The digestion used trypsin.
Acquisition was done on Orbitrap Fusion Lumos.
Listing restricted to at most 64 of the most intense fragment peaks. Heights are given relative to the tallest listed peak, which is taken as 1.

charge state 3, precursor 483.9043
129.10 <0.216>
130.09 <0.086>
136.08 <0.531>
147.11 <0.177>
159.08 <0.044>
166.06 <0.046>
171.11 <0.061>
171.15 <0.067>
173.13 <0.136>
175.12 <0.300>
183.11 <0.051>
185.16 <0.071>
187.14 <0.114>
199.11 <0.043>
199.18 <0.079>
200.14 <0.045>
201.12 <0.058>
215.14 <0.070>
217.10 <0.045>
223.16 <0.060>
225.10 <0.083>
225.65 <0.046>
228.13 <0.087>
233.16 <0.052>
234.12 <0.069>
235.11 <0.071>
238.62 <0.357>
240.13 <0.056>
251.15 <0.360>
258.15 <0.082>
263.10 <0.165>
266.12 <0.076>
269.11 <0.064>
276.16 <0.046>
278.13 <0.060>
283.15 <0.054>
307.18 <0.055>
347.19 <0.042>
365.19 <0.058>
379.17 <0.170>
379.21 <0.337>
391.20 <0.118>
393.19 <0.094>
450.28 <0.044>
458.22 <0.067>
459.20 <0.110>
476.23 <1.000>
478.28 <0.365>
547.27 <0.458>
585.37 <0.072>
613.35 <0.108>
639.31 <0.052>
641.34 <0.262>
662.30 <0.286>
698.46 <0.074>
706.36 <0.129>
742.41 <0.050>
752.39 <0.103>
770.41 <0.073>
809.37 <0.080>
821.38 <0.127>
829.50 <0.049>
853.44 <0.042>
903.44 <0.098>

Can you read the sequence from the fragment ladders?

A precursor at m/z 483.9043 with charge 3+ means a neutral mass of 1448.691 Da.

Stepping through the y ions from the C-terminus, beginning from water plus a proton (19.018):
y1 175.12: +156.10 = R
y2 278.13: +103.01 = C
y4 476.23: +198.10 = maybe P + T; order not shown
y5 547.27: +71.04 = A
y6 662.30: +115.03 = D
y7 809.37: +147.07 = F
What is left from the last y ion to MH+: 640.33 = an unresolved gap

b series from the N-terminal end, starting value H+ (1.007):
b2 251.15: +250.14 = maybe H + L/I; order not shown
b3 379.21: +128.06 = Q
b4 478.28: +99.07 = V
b5 641.34: +163.06 = Y
b7 903.44: +262.10 = maybe D + F, or M + M; order not shown

These singly charged ions give only part of the sequence: {250.14}QVYFDA{198.10}CR.

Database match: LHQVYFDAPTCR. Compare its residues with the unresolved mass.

The gap of 250.14 is LH, calculated 250.143.
The gap of 198.10 is PT, calculated 198.100.
Total: 1448.687 Da calculated, 1448.691 Da from the precursor.

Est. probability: 0.99
Ions assigned: y4 at 476.23 | imm(Y) at 136.08 | y5 at 547.27 | b4 at 478.28 | b2 at 251.15 | y4^2+ at 238.62 | b3 at 379.21 | y1 at 175.12 | y6 at 662.30 | b5 at 641.34 | int. FD at 263.10 | int. QVY at 391.20 | y4-NH3 at 459.20 | a5 at 613.35 | b7 at 903.44 | int. QV at 228.13 | y7 at 809.37 | int. HQ at 266.12 | int. FD-CO at 235.11 | y4-H2O at 458.22 | int. PT-CO at 171.11 | y2 at 278.13 | a2 at 223.16 | int. HQV at 365.19 | int. QV-CO at 200.14 | a4 at 450.28 | int. PT at 199.11